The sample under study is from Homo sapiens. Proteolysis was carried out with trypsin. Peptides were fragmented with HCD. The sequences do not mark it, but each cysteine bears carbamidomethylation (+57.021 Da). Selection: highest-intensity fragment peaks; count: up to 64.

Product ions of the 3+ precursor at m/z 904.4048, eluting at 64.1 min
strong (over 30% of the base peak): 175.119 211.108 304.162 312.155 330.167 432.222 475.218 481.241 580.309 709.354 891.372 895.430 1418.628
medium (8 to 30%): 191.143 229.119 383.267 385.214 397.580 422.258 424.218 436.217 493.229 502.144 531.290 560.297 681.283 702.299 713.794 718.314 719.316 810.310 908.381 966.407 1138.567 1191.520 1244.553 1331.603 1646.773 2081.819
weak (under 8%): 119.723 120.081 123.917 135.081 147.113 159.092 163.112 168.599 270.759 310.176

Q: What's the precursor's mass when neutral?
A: The expression (m/z − 1.00728) × 3 evaluates to 2710.193 Da.

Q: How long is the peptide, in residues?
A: 24 residues.

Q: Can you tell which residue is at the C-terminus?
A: K, that is, lysine.

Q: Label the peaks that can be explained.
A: 147.11 y1; 310.18 y2; 424.22 y3; 481.24 y4; 580.31 y5; 709.35 y6; 895.43 y7; 1244.55 y10; 1331.60 y11; 1418.63 y12; 1191.52 y21(2+); 229.12 b2; 330.17 b3; 493.23 b4; 810.31 b7; 966.41 b9; 211.11 b2-H2O; 312.16 b3-H2O; 475.22 b4-H2O; 891.37 b8-H2O; 120.08 imm F; 159.09 imm W

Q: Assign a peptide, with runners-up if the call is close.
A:
1) (ac)-SVTYDDSVGVEVSSDSFWEVGNYK (99%)

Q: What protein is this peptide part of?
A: Protein kinase C and casein kinase substrate in neurons protein 2 (PACSIN2, Q9UNF0), residues 2 to 25.

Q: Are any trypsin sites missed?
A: No.

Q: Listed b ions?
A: b2, b3, b4, b7 and b9.